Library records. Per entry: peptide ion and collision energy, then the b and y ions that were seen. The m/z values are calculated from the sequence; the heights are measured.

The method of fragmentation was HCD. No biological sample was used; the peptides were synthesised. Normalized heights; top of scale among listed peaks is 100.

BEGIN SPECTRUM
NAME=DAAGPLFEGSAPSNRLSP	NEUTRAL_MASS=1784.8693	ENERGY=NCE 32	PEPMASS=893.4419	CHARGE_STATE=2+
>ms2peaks
(116.07; 13) <y1+>
(187.07; 20) <b2+>
(203.10; 10) <y2+>
(258.11; 14) <b3+>
(315.13; 15) <b4+>
(412.18; 5) <b5+>
(472.29; 4) <y4+>
(525.27; 11) <b6+>
(586.33; 2) <y5+>
(672.34; 9) <b7+>
(673.36; 11) <y6+>
(736.38; 7) <y14++>
(770.42; 100) <y7+>
(801.38; 3) <b8+>
(841.45; 27) <y8+>
(928.48; 17) <y9+>
(985.51; 66) <y10+>
(1114.55; 53) <y11+>
(1261.62; 29) <y12+>
(1374.70; 4) <y13+>
(1471.75; 4) <y14+>
END SPECTRUM

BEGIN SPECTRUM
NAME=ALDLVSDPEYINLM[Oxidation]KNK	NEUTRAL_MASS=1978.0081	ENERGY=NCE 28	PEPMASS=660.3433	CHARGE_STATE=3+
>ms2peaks
(147.11; 1) <y1+>
(185.13; 45) <b2+>
(261.16; 5) <y2+>
(300.16; 81) <b3+>
(389.25; 4) <y3+>
(413.24; 17) <b4+>
(512.31; 5) <b5+>
(520.28; 2) <y8++>
(536.29; 4) <y4+>
(584.81; 1) <y9++>
(599.34; 1) <b6+>
(633.33; 100) <y10++>
(649.37; 3) <y5+>
(690.85; 21) <y11++>
(734.36; 100) <y12++>
(763.41; 11) <y6+>
(783.90; 86) <y13++>
(840.44; 34) <y14++>
(876.50; 8) <y7+>
(897.95; 94) <y15++>
(954.49; 1) <y16++>
(1039.56; 7) <y8+>
(1168.60; 2) <y9+>
(1265.66; 18) <y10+>
(1380.68; 2) <y11+>
(1467.71; 5) <y12+>
END SPECTRUM

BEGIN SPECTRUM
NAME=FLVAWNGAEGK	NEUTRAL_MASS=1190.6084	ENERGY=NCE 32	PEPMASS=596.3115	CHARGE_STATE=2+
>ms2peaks
(147.11; 2) <y1+>
(204.13; 10) <y2+>
(261.16; 100) <b2+>
(333.18; 10) <y3+>
(360.23; 18) <b3+>
(381.18; 3) <y7++>
(404.21; 7) <y4+>
(416.70; 1) <y8++>
(431.27; 4) <b4+>
(461.24; 23) <y5+>
(466.24; 1) <y9++>
(575.28; 32) <y6+>
(617.34; 1) <b5+>
(761.36; 52) <y7+>
(832.39; 87) <y8+>
(931.46; 83) <y9+>
(1044.55; 6) <y10+>
END SPECTRUM

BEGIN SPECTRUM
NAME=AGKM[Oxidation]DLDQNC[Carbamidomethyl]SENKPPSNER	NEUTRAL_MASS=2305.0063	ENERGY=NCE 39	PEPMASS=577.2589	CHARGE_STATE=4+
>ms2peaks
(129.07; 3) <b2+>
(175.12; 8) <y1+>
(257.16; 4) <b3+>
(260.12; 2) <b5++>
(301.65; 4) <y5++>
(350.17; 18) <y6++>
(374.17; 5) <b7++>
(414.22; 2) <y7++>
(418.20; 3) <y3+>
(438.20; 2) <b8++>
(495.22; 2) <b9++>
(505.24; 6) <y4+>
(519.22; 10) <b5+>
(579.28; 8) <y10++>
(602.29; 36) <y5+>
(632.31; 6) <b6+>
(659.30; 5) <y11++>
(699.34; 100) <y6+>
(747.33; 6) <b7+>
(827.44; 6) <y7+>
(941.48; 5) <y8+>
END SPECTRUM

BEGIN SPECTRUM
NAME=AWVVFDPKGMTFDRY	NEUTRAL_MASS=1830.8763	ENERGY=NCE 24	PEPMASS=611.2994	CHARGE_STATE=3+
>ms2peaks
(182.08; 3) <y1+>
(258.12; 67) <b2+>
(300.64; 1) <y4++>
(338.18; 1) <y2+>
(351.17; 1) <y5++>
(357.19; 21) <b3+>
(453.21; 1) <y3+>
(456.26; 5) <b4+>
(509.24; 1) <y8++>
(557.77; 41) <y9++>
(600.28; 1) <y4+>
(603.33; 1) <b5+>
(615.28; 5) <y10++>
(688.82; 30) <y11++>
(701.33; 1) <y5+>
(718.36; 1) <b6+>
(738.35; 62) <y12++>
(787.89; 100) <y13++>
(832.37; 1) <y6+>
(880.93; 1) <y14++>
(889.39; 2) <y7+>
(1114.54; 2) <y9+>
(1229.56; 1) <y10+>
(1376.63; 1) <y11+>
END SPECTRUM

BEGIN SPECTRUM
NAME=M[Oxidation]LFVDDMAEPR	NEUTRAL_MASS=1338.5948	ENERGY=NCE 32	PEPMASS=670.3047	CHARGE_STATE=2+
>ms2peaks
(175.12; 17) <y1+>
(261.13; 69) <b2+>
(272.17; 68) <y2+>
(401.21; 10) <y3+>
(408.20; 60) <b3+>
(472.25; 10) <y4+>
(603.29; 31) <y5+>
(718.32; 27) <y6+>
(833.35; 81) <y7+>
(932.41; 82) <y8+>
(1079.48; 100) <y9+>
(1192.57; 7) <y10+>
END SPECTRUM